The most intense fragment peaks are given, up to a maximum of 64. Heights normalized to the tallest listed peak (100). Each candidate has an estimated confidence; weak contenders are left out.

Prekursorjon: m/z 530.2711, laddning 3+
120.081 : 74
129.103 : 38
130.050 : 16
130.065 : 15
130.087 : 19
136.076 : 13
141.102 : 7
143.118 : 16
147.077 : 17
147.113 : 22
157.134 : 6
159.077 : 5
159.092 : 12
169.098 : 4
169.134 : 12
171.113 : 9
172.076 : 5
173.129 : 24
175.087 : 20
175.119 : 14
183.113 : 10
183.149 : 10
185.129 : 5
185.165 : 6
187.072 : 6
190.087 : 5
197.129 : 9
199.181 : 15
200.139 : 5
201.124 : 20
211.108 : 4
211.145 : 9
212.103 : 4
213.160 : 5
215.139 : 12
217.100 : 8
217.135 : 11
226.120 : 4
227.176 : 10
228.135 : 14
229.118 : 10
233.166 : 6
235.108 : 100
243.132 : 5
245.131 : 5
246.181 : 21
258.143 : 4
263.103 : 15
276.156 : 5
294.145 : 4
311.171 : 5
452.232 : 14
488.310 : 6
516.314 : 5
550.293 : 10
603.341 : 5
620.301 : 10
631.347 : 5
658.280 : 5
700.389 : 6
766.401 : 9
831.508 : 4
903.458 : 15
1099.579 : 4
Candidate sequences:
1. DFINPVHYDLEVK 0.99
Modified residues: none; Formula: C74H109N17O22; Calculated mass: 1587.7933 Da; Matched intensity: 57%; Bonds covered: 8 of 12; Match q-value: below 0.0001; Observed mass: 1587.791 Da; Stretches of unproven order: D1-F2, I3-N4, P5-V6, L10-E11
Assigned peaks: y1+ 147.113; y2+ 246.181; y4+ 488.310; y5+ 603.341; y6+ 766.401; y7+ 903.458; y7++ 452.232; y9+ 1099.579; y9++ 550.293; b2+ 263.103; y1-H2O+ 129.103; y1-NH3+ 130.087; a2+ 235.108; PV-CO internal 169.134; PV internal 197.129; IN-CO internal 200.139; DL-CO internal 201.124; NP internal 212.103; LE-CO internal 215.139; IN internal 228.135; DL internal 229.118; LE internal 243.132; NPV internal 311.171; Imm-F 120.081; Imm-Y 136.076

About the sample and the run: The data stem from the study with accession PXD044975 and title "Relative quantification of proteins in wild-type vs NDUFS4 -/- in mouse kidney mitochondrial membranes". Sample: Mus musculus. The sample: material: kidney mitochondrial membranes; genotype: wild type; health: healthy; time: age 4-5 weeks. Digestion was done with trypsin. How were the spectra acquired? On Q Exactive HF, using HCD.